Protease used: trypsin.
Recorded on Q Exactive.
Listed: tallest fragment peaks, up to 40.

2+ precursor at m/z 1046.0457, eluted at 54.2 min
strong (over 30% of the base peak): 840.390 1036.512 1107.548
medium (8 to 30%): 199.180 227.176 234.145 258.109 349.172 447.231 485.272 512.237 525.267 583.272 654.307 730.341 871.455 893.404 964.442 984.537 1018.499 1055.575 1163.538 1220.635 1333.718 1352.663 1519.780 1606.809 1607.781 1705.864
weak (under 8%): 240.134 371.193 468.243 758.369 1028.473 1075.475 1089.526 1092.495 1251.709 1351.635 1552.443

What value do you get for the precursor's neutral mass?
2090.077 Da, the result of (m/z minus 1.00728) times 2.

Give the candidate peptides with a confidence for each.
KEQVSGELLAPVWEGGTYK 0.99

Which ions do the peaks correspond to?
240.13,b2-H2O
258.11,int(EQ)
468.24,y4
485.27,b4
525.27,y5
654.31,y6
758.37,b7
840.39,y7
871.46,b8
984.54,b9
1018.50,y9-H2O
1036.51,y9
1055.58,b10
1107.55,y10
1220.64,y11
1333.72,y12
1519.78,y14
1606.81,y15
Probably mixed in: IIGEATDNNAQAYFAYDSK [z=2] - b2 227.18, y2 234.15, y3 349.17, y4 512.24, y5 583.27, y6 730.34, y7 893.40, y8 964.44, y9 1092.50, y10 1163.54